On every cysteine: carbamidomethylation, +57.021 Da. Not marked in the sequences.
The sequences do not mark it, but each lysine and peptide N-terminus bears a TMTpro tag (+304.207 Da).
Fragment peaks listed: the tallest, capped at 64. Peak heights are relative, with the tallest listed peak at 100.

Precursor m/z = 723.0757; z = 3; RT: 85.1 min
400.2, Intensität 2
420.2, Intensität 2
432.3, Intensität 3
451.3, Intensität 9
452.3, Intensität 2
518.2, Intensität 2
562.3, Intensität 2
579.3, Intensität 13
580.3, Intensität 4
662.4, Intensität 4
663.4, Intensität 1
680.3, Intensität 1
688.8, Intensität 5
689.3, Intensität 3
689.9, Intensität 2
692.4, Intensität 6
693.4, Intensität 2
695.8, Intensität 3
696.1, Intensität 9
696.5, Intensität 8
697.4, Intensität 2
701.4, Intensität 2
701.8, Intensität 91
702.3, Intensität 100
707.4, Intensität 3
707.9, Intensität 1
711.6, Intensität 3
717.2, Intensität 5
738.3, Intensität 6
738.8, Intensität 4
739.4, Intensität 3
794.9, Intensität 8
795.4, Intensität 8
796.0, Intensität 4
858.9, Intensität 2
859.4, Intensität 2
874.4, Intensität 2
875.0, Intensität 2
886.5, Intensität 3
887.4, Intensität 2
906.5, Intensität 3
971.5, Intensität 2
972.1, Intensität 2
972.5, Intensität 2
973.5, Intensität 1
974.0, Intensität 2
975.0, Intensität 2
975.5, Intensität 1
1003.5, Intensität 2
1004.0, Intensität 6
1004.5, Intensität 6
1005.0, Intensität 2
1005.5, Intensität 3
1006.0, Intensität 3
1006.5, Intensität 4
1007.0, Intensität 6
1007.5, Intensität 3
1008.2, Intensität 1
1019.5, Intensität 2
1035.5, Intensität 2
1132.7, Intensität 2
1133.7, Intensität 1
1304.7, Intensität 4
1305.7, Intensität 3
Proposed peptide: DYLPILLGDHM[Oxidation]QK (confidence 0.85); else something unlisted (confidence 0.15)
Matched intensity: 15%; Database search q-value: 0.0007; Residues the ladder does not order: D1-I5, G8-D9, H10-M11
Matched peaks:
432.3,y4^2
451.3,y1
452.3,y1 isotope
562.3,y2-NH3
579.3,y2
580.3,y2 isotope
795.4,b11^2
858.9,b12^2
906.5,b5
1019.5,b6
1035.5,y6
1132.7,b7
1133.7,b7 isotope
1304.7,b9
1305.7,b9 isotope

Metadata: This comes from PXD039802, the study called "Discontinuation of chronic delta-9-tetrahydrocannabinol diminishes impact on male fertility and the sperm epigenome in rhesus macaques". Organism(s): Macaca mulatta. Seminal fluid proteins digested on S-Trap micro with trypsin, labelled with TMTpro 18-plex in two plexes with pooled references; 2D reversed-phase fractionation (20 fractions), 140-min LC, Orbitrap Fusion SPS-MS3. Sample conditions: run type: fraction series; material: seminal fluid; mixed conditions: pre-THC, moderate THC, heavy THC and post-discontinuation samples plus pooled reference. Protease used: trypsin. Mass spectrometer used: Orbitrap Fusion. Fragment masses are of low resolution, good to about 0.5 m/z.